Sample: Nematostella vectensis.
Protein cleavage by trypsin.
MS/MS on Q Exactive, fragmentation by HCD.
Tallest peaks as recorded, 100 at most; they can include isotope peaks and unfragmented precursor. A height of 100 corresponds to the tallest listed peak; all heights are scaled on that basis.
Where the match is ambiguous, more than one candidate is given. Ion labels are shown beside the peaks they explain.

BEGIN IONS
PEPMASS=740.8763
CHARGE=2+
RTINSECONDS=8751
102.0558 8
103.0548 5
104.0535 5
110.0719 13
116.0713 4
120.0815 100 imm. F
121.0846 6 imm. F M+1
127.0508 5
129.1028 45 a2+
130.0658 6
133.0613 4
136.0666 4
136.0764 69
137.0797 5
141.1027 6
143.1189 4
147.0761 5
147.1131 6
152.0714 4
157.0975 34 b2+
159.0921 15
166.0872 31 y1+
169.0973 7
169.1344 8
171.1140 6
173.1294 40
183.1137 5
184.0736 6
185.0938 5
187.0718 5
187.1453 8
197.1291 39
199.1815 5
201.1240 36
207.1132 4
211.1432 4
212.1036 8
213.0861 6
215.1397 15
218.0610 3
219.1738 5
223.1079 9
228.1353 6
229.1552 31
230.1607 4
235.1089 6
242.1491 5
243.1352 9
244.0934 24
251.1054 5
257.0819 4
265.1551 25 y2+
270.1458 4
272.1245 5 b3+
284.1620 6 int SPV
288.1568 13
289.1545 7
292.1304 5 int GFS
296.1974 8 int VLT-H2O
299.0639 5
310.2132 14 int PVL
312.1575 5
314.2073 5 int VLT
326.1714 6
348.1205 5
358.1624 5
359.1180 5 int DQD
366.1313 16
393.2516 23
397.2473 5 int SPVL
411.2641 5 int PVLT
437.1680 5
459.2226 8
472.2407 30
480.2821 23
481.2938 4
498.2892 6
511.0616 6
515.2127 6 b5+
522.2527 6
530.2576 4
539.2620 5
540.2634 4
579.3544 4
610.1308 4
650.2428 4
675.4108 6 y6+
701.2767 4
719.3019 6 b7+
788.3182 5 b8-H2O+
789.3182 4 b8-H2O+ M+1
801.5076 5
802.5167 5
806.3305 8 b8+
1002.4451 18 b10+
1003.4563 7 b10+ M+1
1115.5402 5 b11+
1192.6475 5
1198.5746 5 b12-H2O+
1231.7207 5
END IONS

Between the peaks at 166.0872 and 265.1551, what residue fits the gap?
Observed 99.0679, residue mass 99.0684, matched to valine (V).

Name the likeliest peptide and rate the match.
GVDQDGFSPVLTVF
Posterior probability: 99%